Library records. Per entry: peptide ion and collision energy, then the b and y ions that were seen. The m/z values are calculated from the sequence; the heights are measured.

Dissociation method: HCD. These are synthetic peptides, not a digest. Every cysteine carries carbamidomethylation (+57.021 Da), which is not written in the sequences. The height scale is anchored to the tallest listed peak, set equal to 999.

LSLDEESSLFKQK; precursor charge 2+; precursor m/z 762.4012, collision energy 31
#1 m/z 147.113 | int 361 | id y(1)
#2 m/z 201.123 | int 694 | id b(2)
#3 m/z 275.171 | int 389 | id y(2)
#4 m/z 403.266 | int 472 | id y(3)
#5 m/z 429.234 | int 333 | id b(4)
#6 m/z 548.288 | int 222 | id y(9)(2+)
#7 m/z 550.335 | int 333 | id y(4)
#8 m/z 558.277 | int 55 | id b(5)
#9 m/z 605.801 | int 500 | id y(10)(2+)
#10 m/z 662.343 | int 999 | id y(11)(2+)
#11 m/z 663.419 | int 55 | id y(5)
#12 m/z 705.859 | int 971 | id y(12)(2+)
#13 m/z 750.451 | int 305 | id y(6)
#14 m/z 774.352 | int 55 | id b(7)
#15 m/z 837.483 | int 638 | id y(7)
#16 m/z 966.525 | int 638 | id y(8)
#17 m/z 974.468 | int 55 | id b(9)
#18 m/z 1095.568 | int 500 | id y(9)
#19 m/z 1210.595 | int 888 | id y(10)
#20 m/z 1323.679 | int 278 | id y(11)
#21 m/z 1377.690 | int 139 | id b(12)
#22 m/z 1410.711 | int 139 | id y(12)

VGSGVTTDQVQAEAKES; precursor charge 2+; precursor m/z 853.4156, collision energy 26
#1 m/z 157.097 | int 79 | id b(2)
#2 m/z 235.092 | int 26 | id y(2)
#3 m/z 244.129 | int 79 | id b(3)
#4 m/z 301.151 | int 473 | id b(4)
#5 m/z 363.187 | int 421 | id y(3)
#6 m/z 400.219 | int 473 | id b(5)
#7 m/z 434.225 | int 447 | id y(4)
#8 m/z 501.267 | int 105 | id b(6)
#9 m/z 563.267 | int 289 | id y(5)
#10 m/z 602.314 | int 53 | id b(7)
#11 m/z 634.304 | int 447 | id y(6)
#12 m/z 653.810 | int 26 | id y(12)(2+)
#13 m/z 717.341 | int 131 | id b(8)
#14 m/z 731.855 | int 53 | id y(14)(2+)
#15 m/z 762.363 | int 368 | id y(7)
#16 m/z 775.371 | int 105 | id y(15)(2+)
#17 m/z 800.894 | int 289 | id b(16)(2+)
#18 m/z 803.881 | int 79 | id y(16)(2+)
#19 m/z 845.400 | int 158 | id b(9)
#20 m/z 861.431 | int 210 | id y(8)
#21 m/z 944.468 | int 237 | id b(10)
#22 m/z 989.490 | int 210 | id y(9)
#23 m/z 1072.527 | int 158 | id b(11)
#24 m/z 1104.517 | int 315 | id y(10)
#25 m/z 1143.564 | int 131 | id b(12)
#26 m/z 1205.564 | int 447 | id y(11)
#27 m/z 1272.607 | int 131 | id b(13)
#28 m/z 1306.612 | int 999 | id y(12)
#29 m/z 1343.644 | int 131 | id b(14)
#30 m/z 1405.681 | int 53 | id y(13)
#31 m/z 1462.702 | int 53 | id y(14)

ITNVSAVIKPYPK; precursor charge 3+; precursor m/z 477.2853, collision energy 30
#1 m/z 147.113 | int 200 | id y(1)
#2 m/z 215.139 | int 370 | id b(2)
#3 m/z 244.166 | int 490 | id y(2)
#4 m/z 329.182 | int 30 | id b(3)
#5 m/z 407.229 | int 50 | id y(3)
#6 m/z 422.768 | int 50 | id y(7)(2+)
#7 m/z 458.287 | int 90 | id y(8)(2+)
#8 m/z 501.803 | int 529 | id y(9)(2+)
#9 m/z 504.282 | int 559 | id y(4)
#10 m/z 515.282 | int 70 | id b(5)
#11 m/z 551.337 | int 330 | id y(10)(2+)
#12 m/z 586.320 | int 60 | id b(6)
#13 m/z 608.358 | int 500 | id y(11)(2+)
#14 m/z 632.377 | int 270 | id y(5)
#15 m/z 658.882 | int 859 | id y(12)(2+)
#16 m/z 685.388 | int 30 | id b(7)
#17 m/z 745.461 | int 460 | id y(6)
#18 m/z 844.529 | int 350 | id y(7)
#19 m/z 915.566 | int 330 | id y(8)
#20 m/z 1002.598 | int 999 | id y(9)
#21 m/z 1101.667 | int 120 | id y(10)

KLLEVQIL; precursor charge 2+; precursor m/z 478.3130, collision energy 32
#1 m/z 132.102 | int 689 | id y(1)
#2 m/z 242.186 | int 40 | id b(2)
#3 m/z 245.186 | int 320 | id y(2)
#4 m/z 292.194 | int 20 | id b(5)(2+)
#5 m/z 355.270 | int 100 | id b(3)
#6 m/z 356.224 | int 110 | id b(6)(2+)
#7 m/z 373.245 | int 30 | id y(3)
#8 m/z 484.313 | int 390 | id b(4)
#9 m/z 583.381 | int 639 | id b(5)
#10 m/z 711.440 | int 999 | id b(6)
#11 m/z 824.524 | int 300 | id b(7)

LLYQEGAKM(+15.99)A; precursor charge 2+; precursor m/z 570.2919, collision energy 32
#1 m/z 227.175 | int 999 | id b(2)
#2 m/z 237.090 | int 270 | id y(2)
#3 m/z 365.185 | int 400 | id y(3)
#4 m/z 375.676 | int 50 | id y(7)(2+)
#5 m/z 390.239 | int 80 | id b(3)
#6 m/z 436.222 | int 120 | id y(4)
#7 m/z 457.208 | int 150 | id y(8)(2+)
#8 m/z 493.244 | int 569 | id y(5)
#9 m/z 513.750 | int 30 | id y(9)(2+)
#10 m/z 518.297 | int 40 | id b(4)
#11 m/z 622.286 | int 649 | id y(6)
#12 m/z 647.340 | int 40 | id b(5)
#13 m/z 750.345 | int 230 | id y(7)
#14 m/z 775.398 | int 50 | id b(7)
#15 m/z 913.408 | int 939 | id y(8)
#16 m/z 1026.492 | int 150 | id y(9)